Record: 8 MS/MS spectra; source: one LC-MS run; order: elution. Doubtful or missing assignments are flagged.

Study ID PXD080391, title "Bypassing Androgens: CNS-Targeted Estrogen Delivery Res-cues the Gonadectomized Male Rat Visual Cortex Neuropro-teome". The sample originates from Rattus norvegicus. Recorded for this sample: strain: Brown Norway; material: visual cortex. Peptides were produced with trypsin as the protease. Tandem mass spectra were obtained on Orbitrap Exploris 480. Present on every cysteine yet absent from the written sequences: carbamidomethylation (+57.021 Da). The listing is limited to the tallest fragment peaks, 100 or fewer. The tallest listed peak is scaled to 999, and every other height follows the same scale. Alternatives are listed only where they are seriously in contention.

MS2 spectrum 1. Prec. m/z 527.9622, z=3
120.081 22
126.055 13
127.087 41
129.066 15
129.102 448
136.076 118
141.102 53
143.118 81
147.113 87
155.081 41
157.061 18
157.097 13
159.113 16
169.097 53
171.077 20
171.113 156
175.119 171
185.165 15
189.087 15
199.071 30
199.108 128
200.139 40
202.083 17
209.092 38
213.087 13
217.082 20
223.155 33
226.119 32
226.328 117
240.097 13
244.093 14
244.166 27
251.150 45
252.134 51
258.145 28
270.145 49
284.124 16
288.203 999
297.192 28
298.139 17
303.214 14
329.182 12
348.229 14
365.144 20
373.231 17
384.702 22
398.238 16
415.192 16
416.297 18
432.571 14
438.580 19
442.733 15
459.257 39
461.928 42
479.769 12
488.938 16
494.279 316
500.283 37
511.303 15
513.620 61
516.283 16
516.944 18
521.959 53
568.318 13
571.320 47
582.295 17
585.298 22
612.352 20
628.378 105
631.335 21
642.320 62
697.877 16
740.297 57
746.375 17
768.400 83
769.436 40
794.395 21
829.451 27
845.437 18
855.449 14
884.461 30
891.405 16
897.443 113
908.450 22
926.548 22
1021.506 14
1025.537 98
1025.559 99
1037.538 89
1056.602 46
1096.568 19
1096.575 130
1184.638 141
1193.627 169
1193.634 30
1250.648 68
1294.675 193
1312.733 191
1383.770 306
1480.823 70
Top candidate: TPAKEEAKRPADIR
Confidence: 99%
Mass error: +0.8 ppm
Bond coverage: 9 of 13
Protein: Neurofilament heavy polypeptide (Nefh, P16884)
Protein positions: 832-845
Annotated peaks: y2+ at 288.20 | y13+++ at 494.28 | y12+ at 1383.77 | b12+ at 1294.68 | y11+ at 1312.73 | y1+ at 175.12 | a2+ at 171.11 | y10+ at 1184.64 | b2+ at 199.11 | y13+ at 1480.82 | precursor-H2O+++ at 521.96 | internal PA at 169.10 | internal PA-CO at 141.10 | b3-H2O+ at 252.13 | b3+ at 270.15 | y5+ at 571.32 | y12+++ at 461.93 | internal AK at 200.14 | internal KE at 258.15 | internal PAK at 297.19 | y8+ at 926.55 | b4+ at 398.24 | internal PAD at 284.12 | b8+ at 855.45 | internal AKE at 329.18

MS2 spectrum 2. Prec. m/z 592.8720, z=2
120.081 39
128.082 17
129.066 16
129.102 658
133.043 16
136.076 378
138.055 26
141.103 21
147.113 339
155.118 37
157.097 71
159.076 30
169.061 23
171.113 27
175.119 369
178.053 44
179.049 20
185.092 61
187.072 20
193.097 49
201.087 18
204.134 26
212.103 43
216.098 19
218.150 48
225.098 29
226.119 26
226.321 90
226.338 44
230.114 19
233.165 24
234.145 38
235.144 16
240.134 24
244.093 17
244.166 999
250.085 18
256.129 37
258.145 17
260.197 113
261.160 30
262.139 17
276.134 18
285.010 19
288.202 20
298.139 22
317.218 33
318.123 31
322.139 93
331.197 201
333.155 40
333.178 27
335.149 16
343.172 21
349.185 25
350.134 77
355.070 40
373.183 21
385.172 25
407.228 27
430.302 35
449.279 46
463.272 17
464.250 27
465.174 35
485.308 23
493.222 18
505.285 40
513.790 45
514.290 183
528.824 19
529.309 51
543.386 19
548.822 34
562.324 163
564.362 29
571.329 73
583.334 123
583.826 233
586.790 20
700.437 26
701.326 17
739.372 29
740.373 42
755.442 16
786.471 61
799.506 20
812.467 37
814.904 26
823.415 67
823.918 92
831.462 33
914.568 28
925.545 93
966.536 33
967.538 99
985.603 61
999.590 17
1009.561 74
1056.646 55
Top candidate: KAAKNEIGILK
Confidence: 90%
Mass error: +0.5 ppm
Bond coverage: 9 of 10
Annotated peaks: y1-H2O+ at 129.10 | y1+ at 147.11 | y2+ at 260.20 | b9+ at 925.55 | y9+ at 985.60 | y7+ at 786.47 | y10+ at 1056.65 | b8+ at 812.47 | y4+ at 430.30 | y8+ at 914.57 | y5+ at 543.39 | y10++ at 528.82 | b9++ at 463.27 | b7+ at 755.44

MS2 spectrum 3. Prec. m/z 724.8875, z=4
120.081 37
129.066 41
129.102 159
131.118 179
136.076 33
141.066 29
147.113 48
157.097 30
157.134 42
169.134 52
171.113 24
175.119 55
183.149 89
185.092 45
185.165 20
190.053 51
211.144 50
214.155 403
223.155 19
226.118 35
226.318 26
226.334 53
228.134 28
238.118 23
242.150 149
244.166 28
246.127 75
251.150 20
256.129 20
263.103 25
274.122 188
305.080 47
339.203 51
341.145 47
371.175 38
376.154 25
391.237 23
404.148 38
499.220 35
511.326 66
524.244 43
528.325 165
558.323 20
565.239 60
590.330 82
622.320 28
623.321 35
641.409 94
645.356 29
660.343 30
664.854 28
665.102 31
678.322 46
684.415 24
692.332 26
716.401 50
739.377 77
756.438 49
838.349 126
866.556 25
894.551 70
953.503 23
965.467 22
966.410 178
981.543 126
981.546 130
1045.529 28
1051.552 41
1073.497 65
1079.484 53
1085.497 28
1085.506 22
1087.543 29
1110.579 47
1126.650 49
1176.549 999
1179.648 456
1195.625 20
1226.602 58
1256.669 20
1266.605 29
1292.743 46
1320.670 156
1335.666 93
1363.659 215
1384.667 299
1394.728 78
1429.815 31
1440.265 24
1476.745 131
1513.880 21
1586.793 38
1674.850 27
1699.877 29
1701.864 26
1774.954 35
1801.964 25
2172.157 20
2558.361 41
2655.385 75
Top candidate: QLPSAGADKNLVTGDHIPTPQDLPQRK
Confidence: 90%
Mass error: +0.2 ppm
Bond coverage: 10 of 26
Protein: Alpha-endosulfine (Ensa, P60841)
Protein positions: 81-107
Annotated peaks: y10+ at 1179.65 | a2+ at 214.16 | y4+ at 528.33 | y1-H2O+ at 129.10 | b2+ at 242.15 | y8+ at 981.55 | y5+ at 641.41 | y10++ at 590.33 | y25+ at 2655.39 | b3+ at 339.20 | y6+ at 756.44 | y1+ at 147.11 | internal PQD at 341.15 | y11+ at 1292.74 | b16-H2O+ at 1586.79 | b17-H2O+ at 1699.88 | y16+ at 1801.96 | internal PSA-H2O at 238.12 | b10-NH3+ at 965.47 | internal PSA at 256.13

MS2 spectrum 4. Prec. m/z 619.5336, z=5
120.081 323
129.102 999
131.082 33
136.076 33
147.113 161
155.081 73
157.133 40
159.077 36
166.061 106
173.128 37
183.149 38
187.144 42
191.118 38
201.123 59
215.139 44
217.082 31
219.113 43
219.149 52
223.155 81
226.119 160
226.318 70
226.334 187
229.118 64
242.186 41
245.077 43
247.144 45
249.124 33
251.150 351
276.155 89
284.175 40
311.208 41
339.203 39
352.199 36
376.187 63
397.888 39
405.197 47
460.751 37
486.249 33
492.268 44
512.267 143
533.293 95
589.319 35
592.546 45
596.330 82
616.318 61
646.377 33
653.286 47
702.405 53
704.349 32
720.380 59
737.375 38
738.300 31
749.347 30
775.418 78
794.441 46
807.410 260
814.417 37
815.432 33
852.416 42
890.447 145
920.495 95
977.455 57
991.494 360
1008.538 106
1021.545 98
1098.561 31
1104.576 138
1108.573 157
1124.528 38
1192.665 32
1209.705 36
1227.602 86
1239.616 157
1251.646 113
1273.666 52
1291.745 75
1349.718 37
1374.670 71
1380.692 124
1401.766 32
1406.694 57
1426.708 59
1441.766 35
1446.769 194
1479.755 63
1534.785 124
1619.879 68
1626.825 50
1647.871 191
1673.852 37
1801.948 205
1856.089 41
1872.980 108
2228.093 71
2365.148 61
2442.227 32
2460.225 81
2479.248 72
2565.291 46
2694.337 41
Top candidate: KVADALAKAADHVEDLPGALSTLSDLHAHK
Confidence: 99%
Mass error: +2.0 ppm
Bond coverage: 15 of 29
Annotated peaks: y1-H2O+ at 129.10 | y7+ at 807.41 | b18+ at 1801.95 | y14+ at 1446.77 | b16+ at 1647.87 | y1+ at 147.11 | internal PGA at 226.12 | y10+ at 1108.57 | b15+++ at 512.27 | b15+ at 1534.79 | b19+ at 1872.98 | y9+ at 1021.55 | y8+ at 920.50 | b12++ at 596.33 | y24-NH3+ at 2479.25 | a16+ at 1619.88 | y6+ at 720.38 | y4+ at 492.27 | y2+ at 284.18 | internal LPGA at 339.20 | b12+++ at 397.89 | y13+ at 1349.72 | y8++ at 460.75 | b11+++ at 352.20 | b16-H2O++ at 815.43

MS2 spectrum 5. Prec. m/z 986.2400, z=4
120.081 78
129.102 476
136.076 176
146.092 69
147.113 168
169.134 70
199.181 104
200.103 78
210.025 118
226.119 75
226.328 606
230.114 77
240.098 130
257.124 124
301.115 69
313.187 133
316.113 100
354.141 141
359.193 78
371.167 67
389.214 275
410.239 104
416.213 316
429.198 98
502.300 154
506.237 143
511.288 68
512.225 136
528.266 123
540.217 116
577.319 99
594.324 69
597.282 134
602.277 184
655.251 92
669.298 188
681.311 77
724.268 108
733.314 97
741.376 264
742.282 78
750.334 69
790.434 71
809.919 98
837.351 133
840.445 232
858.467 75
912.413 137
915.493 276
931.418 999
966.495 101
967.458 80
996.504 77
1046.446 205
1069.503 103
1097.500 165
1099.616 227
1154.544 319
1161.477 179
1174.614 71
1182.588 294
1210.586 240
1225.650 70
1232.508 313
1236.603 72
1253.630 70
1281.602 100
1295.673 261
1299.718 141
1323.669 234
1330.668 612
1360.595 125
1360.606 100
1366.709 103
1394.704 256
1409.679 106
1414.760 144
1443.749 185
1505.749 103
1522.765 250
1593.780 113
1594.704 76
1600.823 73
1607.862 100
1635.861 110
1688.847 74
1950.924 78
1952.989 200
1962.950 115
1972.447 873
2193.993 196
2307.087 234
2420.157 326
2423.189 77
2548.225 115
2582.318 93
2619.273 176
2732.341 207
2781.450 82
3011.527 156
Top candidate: [Acetyl]-MAVNVYSTSITQETMSRHDIIAWVNDIVSLNYTK
Confidence: 35%
Annotated peaks: y1-H2O+ at 129.10 | b21+ at 2420.16 | b21++ at 1210.59 | b20+ at 2307.09 | b19+ at 2193.99 | imm Y at 136.08 | y1+ at 147.11 | b19++ at 1097.50 | y14+ at 1635.86 | y13-NH3+ at 1505.75 | y14-NH3++ at 809.92

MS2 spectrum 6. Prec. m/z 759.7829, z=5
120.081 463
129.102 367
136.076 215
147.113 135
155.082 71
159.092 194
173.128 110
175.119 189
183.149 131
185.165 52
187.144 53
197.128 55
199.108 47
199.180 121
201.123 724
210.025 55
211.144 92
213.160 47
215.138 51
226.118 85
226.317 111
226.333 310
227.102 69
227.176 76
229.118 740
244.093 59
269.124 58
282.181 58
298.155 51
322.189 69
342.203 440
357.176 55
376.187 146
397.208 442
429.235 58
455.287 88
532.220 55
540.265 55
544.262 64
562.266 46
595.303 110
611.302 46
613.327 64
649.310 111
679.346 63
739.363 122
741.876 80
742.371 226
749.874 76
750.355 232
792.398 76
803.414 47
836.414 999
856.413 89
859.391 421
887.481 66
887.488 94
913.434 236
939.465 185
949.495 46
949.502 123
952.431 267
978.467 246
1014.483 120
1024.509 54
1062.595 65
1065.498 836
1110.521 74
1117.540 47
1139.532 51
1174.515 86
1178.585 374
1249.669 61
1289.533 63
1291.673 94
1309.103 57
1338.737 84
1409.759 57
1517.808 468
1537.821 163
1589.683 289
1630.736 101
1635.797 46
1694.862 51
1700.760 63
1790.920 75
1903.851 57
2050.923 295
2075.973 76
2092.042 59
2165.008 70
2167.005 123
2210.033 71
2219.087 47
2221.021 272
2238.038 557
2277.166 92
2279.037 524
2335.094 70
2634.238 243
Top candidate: QDLPKDCFIVYQGHHGDVGAPIADVILPGAAYTEK
Confidence: 90%
Mass error: +0.2 ppm
Bond coverage: 13 of 34
Protein: NADH-ubiquinone oxidoreductase 75 kDa subunit, mitochondrial (Ndufs1, Q66HF1)
Protein positions: 558-592
Annotated peaks: y8+ at 836.41 | b20+ at 2238.04 | imm F at 120.08 | internal PIAD at 397.21 | y1-H2O+ at 129.10 | b20-NH3+ at 2221.02 | b24+ at 2634.24 | imm Y at 136.08 | y1+ at 147.11 | y9+ at 949.50 | b19+ at 2167.01 | y7+ at 739.36 | internal GAP at 226.12 | b20-H2O++ at 1110.52 | a20+ at 2210.03 | b21+ at 2335.09 | b6-H2O+ at 679.35 | b2+ at 244.09 | internal API at 282.18 | b24-NH3++ at 1309.10 | y4+ at 540.27 | b3+ at 357.18 | b9+ at 1117.54 | y5+ at 611.30
Apparently also in the isolation window: DLFWKGDKDCTGNFCLFR, 3+, precursor 760.35. Ions: y1+ at 175.12 | b2+ at 229.12 | y2+ at 322.19 | b3+ at 376.19 | b4+ at 562.27 | y4+ at 595.30 | y5+ at 742.37 | y6+ at 856.41 | y7+ at 913.43 | y8+ at 1014.48 | y9+ at 1174.52 | y10+ at 1289.53 | y13+ at 1589.68 | y15+ at 1903.85 | y16+ at 2050.92

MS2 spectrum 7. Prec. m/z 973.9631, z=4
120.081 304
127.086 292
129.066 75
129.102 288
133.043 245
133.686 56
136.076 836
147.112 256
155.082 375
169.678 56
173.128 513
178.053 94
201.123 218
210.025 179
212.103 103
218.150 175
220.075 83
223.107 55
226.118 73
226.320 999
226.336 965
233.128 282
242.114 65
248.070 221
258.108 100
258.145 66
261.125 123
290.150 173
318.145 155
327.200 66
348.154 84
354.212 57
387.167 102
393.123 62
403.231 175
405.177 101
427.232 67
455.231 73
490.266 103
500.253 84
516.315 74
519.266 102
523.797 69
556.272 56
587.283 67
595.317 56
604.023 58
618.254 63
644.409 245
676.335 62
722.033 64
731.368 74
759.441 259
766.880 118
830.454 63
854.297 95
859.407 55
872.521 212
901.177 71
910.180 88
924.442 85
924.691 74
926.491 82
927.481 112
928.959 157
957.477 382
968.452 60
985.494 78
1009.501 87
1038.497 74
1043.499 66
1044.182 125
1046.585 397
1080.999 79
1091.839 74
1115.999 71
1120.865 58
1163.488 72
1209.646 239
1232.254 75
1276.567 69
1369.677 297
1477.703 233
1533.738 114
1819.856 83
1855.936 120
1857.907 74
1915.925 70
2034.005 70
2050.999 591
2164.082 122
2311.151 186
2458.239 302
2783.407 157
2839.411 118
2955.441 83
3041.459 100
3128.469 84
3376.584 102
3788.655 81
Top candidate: none found

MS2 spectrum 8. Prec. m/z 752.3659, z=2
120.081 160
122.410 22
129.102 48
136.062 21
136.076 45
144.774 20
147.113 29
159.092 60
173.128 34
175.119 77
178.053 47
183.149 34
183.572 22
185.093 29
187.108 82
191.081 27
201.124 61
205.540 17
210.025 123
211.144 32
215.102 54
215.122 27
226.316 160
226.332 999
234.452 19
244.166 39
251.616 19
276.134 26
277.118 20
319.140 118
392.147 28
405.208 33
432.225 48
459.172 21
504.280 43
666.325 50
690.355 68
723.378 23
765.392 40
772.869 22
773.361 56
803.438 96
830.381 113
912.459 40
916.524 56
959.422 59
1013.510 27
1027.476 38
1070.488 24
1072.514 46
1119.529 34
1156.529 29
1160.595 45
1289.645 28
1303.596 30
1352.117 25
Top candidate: DVEDEILWVTER
Confidence: 90%
Mass error: -5.3 ppm
Bond coverage: 9 of 11
Protein: Spectrin beta chain, non-erythrocytic 2 (Sptbn2, Q9QWN8)
Protein positions: 1496-1507
Annotated peaks: y6+ at 803.44 | a2+ at 187.11 | y1+ at 175.12 | y5+ at 690.36 | imm W at 159.09 | y7+ at 916.52 | b2+ at 215.10 | y9+ at 1160.60 | y4+ at 504.28 | y3+ at 405.21 | y10+ at 1289.65 | b4+ at 459.17
Apparently also in the isolation window: LSFEDFVTMTASR, 2+, precursor 752.37. Ions: b2+ at 201.12 | y6+ at 666.33 | y7+ at 765.39 | y8+ at 912.46 | b9+ at 1070.49 | y10+ at 1156.53 | y11+ at 1303.60